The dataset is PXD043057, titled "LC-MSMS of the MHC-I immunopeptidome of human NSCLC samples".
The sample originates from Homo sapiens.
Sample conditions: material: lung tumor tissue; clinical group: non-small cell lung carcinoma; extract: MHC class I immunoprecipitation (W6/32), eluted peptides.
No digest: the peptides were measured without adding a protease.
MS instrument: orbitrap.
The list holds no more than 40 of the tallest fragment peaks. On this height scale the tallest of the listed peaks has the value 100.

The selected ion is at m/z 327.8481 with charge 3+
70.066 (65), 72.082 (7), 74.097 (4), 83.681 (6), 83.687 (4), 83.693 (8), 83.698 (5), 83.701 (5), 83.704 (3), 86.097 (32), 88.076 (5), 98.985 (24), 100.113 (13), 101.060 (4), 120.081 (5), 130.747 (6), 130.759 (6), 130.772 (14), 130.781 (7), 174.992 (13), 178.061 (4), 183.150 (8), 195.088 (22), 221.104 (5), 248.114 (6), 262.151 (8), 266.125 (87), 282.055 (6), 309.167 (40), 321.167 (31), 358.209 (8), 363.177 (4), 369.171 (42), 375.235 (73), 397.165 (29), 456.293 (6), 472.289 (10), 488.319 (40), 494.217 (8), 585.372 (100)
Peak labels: immonium P (70.07); immonium L/I (86.10); b2 (195.09); b3-H2O (248.11); b3 (266.13); y3-NH3 (358.21); a4 (369.17); y3 (375.24); b4 (397.17); y4 (488.32); b5 (494.22); y5 (585.37)
Candidate sequences:
1. GHAMPIRSL, probability 99%
Modified residues: none
Chemical formula: C42H72N14O11S
Theoretical neutral mass: 980.5226 Da
Precursor error: -0.1 ppm
Explained intensity: 67%
Backbone bonds with an ion: 5 of 8
From protein: Superkiller complex protein 8 (SKIC8, Q9GZS3)
Protein positions: 188-196
Order not shown by the fragments: G1-H2, R7-L9